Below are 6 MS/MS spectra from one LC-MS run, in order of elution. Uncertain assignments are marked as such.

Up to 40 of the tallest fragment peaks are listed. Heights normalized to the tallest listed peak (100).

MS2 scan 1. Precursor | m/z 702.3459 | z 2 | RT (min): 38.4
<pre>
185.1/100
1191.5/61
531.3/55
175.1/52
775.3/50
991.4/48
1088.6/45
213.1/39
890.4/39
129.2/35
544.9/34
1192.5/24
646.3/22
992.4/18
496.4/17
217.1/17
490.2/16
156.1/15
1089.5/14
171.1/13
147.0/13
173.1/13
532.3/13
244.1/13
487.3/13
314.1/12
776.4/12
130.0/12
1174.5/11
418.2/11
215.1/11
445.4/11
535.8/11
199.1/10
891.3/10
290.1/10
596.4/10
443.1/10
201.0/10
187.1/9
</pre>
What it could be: {"MPSSENEKAVSPK": "secure, 98%"}
Modified residues: none
Molecular formula: C58H98N16O22S
Bonds covered: 5 of 12
Protein: Intersectin-2 (ITSN2, Q9NZM3)
Assigned peaks:
<pre>
185.1/100 = n/a
1191.5/61 = n/a
531.3/55 = n/a
175.1/52 = n/a
775.3/50 = b7
991.4/48 = n/a
1088.6/45 = y10
213.1/39 = n/a
890.4/39 = n/a
129.2/35 = y1-H2O
544.9/34 = y10++
1192.5/24 = n/a
646.3/22 = b6
992.4/18 = n/a
496.4/17 = n/a
217.1/17 = n/a
490.2/16 = n/a
156.1/15 = n/a
1089.5/14 = y10 13C
171.1/13 = n/a
147.0/13 = y1
173.1/13 = n/a
532.3/13 = n/a
244.1/13 = y2
487.3/13 = n/a
314.1/12 = y3-NH3
776.4/12 = b7 13C
130.0/12 = n/a
1174.5/11 = n/a
418.2/11 = n/a
215.1/11 = n/a
445.4/11 = n/a
535.8/11 = n/a
199.1/10 = n/a
891.3/10 = n/a
290.1/10 = n/a
596.4/10 = n/a
443.1/10 = n/a
201.0/10 = a2
187.1/9 = n/a
</pre>

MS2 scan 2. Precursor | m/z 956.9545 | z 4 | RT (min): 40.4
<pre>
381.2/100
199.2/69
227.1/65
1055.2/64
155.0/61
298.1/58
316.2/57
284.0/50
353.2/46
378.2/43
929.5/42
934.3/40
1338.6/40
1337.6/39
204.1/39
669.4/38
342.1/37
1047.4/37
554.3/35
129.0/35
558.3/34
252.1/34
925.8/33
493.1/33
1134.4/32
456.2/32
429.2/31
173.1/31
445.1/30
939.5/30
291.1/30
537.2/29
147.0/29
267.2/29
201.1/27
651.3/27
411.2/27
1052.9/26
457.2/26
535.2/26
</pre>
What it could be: {"LLDSLEPPGEPGPSTNIPENDTVDGREEKSASDSSGK": "probable, 90%"}
Modified residues: none
Molecular formula: C158H254N44O66
Bonds covered: 11 of 36
Protein: Protein TFG (TFG, Q92734)
Assigned peaks:
<pre>
381.2/100 = n/a
199.2/69 = a2
227.1/65 = b2
1055.2/64 = n/a
155.0/61 = n/a
298.1/58 = n/a
316.2/57 = n/a
284.0/50 = n/a
353.2/46 = n/a
378.2/43 = y4
929.5/42 = n/a
934.3/40 = n/a
1338.6/40 = n/a
1337.6/39 = y13
204.1/39 = y2
669.4/38 = y13++
342.1/37 = b3
1047.4/37 = n/a
554.3/35 = n/a
129.0/35 = y1-H2O
558.3/34 = n/a
252.1/34 = n/a
925.8/33 = y27+++
493.1/33 = y5
1134.4/32 = n/a
456.2/32 = n/a
429.2/31 = b4
173.1/31 = n/a
445.1/30 = n/a
939.5/30 = n/a
291.1/30 = y3
537.2/29 = n/a
147.0/29 = y1
267.2/29 = n/a
201.1/27 = n/a
651.3/27 = y7
411.2/27 = b4-H2O
1052.9/26 = n/a
457.2/26 = n/a
535.2/26 = n/a
</pre>

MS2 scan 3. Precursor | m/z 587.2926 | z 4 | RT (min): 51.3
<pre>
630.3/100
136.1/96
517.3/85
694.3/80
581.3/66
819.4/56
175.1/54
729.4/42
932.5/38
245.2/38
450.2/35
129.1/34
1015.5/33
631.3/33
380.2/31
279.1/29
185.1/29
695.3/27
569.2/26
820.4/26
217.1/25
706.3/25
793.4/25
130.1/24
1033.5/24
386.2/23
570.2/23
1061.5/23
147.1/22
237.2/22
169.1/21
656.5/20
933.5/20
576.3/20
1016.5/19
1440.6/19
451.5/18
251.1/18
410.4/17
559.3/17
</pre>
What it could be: {"IPIHNEDITYDELVLMM[Oxidation]QR": "probable, 95%", "IPIHNEDITYDELVLM[Oxidation]MQR": "outside chance, 5%"}
Modified residues: oxidation on M17
Molecular formula: C102H164N26O33S2
Bonds covered: 10 of 18
Protein: Protein TFG (TFG, Q92734)
Assigned peaks under the best match:
<pre>
630.3/100 = n/a
136.1/96 = Imm-Y
517.3/85 = b9++
694.3/80 = y5
581.3/66 = y4
819.4/56 = b7
175.1/54 = y1
729.4/42 = n/a
932.5/38 = b8
245.2/38 = n/a
450.2/35 = y3
129.1/34 = n/a
1015.5/33 = b9-H2O
631.3/33 = n/a
380.2/31 = n/a
279.1/29 = n/a
185.1/29 = n/a
695.3/27 = y5 13C
569.2/26 = n/a
820.4/26 = b7 13C
217.1/25 = n/a
706.3/25 = n/a
793.4/25 = y6
130.1/24 = n/a
1033.5/24 = b9
386.2/23 = n/a
570.2/23 = n/a
1061.5/23 = n/a
147.1/22 = n/a
237.2/22 = n/a
169.1/21 = n/a
656.5/20 = b11++
933.5/20 = b8 13C
576.3/20 = n/a
1016.5/19 = b9-H2O 13C
1440.6/19 = b12
451.5/18 = n/a
251.1/18 = n/a
410.4/17 = b7++
559.3/17 = n/a
</pre>

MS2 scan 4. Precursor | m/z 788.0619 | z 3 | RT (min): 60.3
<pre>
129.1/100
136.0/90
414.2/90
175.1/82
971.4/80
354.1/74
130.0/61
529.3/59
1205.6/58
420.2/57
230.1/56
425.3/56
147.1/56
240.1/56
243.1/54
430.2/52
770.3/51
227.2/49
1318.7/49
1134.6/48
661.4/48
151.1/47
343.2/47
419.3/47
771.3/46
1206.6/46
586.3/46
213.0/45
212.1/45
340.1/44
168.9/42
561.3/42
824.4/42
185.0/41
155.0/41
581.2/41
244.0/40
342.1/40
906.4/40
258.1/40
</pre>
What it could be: {"LILTDSGSAPTFDDEDVAPLSAK": "probable, 90%"}
Modified residues: none
Molecular formula: C103H164N24O39
Bonds covered: 6 of 22
Protein: Isoform 5 of Protein FAM193A (FAM193A, P78312-5)
Assigned peaks:
<pre>
129.1/100 = y1-H2O
136.0/90 = n/a
414.2/90 = n/a
175.1/82 = n/a
971.4/80 = n/a
354.1/74 = n/a
130.0/61 = n/a
529.3/59 = b11++
1205.6/58 = n/a
420.2/57 = n/a
230.1/56 = n/a
425.3/56 = n/a
147.1/56 = y1
240.1/56 = n/a
243.1/54 = n/a
430.2/52 = n/a
770.3/51 = n/a
227.2/49 = b2
1318.7/49 = b13
1134.6/48 = n/a
661.4/48 = n/a
151.1/47 = n/a
343.2/47 = n/a
419.3/47 = n/a
771.3/46 = n/a
1206.6/46 = n/a
586.3/46 = y6
213.0/45 = n/a
212.1/45 = n/a
340.1/44 = b3
168.9/42 = n/a
561.3/42 = n/a
824.4/42 = n/a
185.0/41 = n/a
155.0/41 = n/a
581.2/41 = n/a
244.0/40 = n/a
342.1/40 = n/a
906.4/40 = n/a
258.1/40 = n/a
</pre>

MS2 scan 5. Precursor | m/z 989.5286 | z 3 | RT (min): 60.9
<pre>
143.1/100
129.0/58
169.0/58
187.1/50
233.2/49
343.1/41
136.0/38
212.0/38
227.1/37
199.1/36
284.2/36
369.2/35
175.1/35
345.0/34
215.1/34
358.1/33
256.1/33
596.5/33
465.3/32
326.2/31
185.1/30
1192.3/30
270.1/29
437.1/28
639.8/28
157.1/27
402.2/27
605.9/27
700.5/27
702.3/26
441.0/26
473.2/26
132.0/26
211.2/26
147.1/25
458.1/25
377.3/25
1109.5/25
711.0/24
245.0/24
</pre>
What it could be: no confident match

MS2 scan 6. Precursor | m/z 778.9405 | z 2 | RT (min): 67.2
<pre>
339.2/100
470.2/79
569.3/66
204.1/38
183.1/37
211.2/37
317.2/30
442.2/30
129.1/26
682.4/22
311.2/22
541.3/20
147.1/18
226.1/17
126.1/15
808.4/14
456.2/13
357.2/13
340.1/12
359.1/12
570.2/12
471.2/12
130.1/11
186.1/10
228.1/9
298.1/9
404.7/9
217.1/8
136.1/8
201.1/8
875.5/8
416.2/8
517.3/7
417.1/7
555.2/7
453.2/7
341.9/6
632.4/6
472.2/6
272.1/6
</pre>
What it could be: {"QPITEAEMLKGVIK": "uncertain, 60%", "another sequence or form": "uncertain, 40%"}
Assigned peaks:
<pre>
339.2/100 = b3
470.2/79 = n/a
569.3/66 = b5
204.1/38 = n/a
183.1/37 = n/a
211.2/37 = n/a
317.2/30 = n/a
442.2/30 = n/a
129.1/26 = y1-H2O
682.4/22 = n/a
311.2/22 = a3
541.3/20 = a5
147.1/18 = y1
226.1/17 = b2
126.1/15 = n/a
808.4/14 = n/a
456.2/13 = n/a
357.2/13 = n/a
340.1/12 = n/a
359.1/12 = y3
570.2/12 = b5 13C
471.2/12 = n/a
130.1/11 = n/a
186.1/10 = n/a
228.1/9 = n/a
298.1/9 = n/a
404.7/9 = n/a
217.1/8 = n/a
136.1/8 = n/a
201.1/8 = n/a
875.5/8 = n/a
416.2/8 = y4
517.3/7 = n/a
417.1/7 = n/a
555.2/7 = n/a
453.2/7 = n/a
341.9/6 = n/a
632.4/6 = n/a
472.2/6 = n/a
272.1/6 = n/a
</pre>

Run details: The sample was prepared from Homo sapiens. P3HR-1 ZHT/RHT cells induced lytic (4HT, sodium butyrate, 24 h) plus doxycycline bait induction 15 h; NP40 lysis, anti-HA agarose IP, HA peptide elution, TCA precipitation, trypsin digestion, C18; nanoLC 75 cm column, Orbitrap Fusion Lumos DDA, HCD ion-trap MS2, label-free. Sample details: strain: P3HR-1 ZHT/RHT (Burkitt lymphoma B cell line, type II EBV); material: cells; genotype: doxycycline-inducible HA-tagged EBV ORF; treatment: lytic induction (4-hydroxytamoxifen 400 nM and sodium butyrate 500 µM) plus doxycycline 5 µg/ml bait induction; time: 24 h lytic induction, 15 h doxycycline; medium: RPMI-1640 with 10% FBS; extract: anti-HA affinity purification, HA peptide elution. The protein sample was treated with trypsin for digestion. The mass spectrometer used was Orbitrap Fusion Lumos, with HCD as the fragmentation method. Fragments were measured at unit resolution, so match them within 0.5 m/z.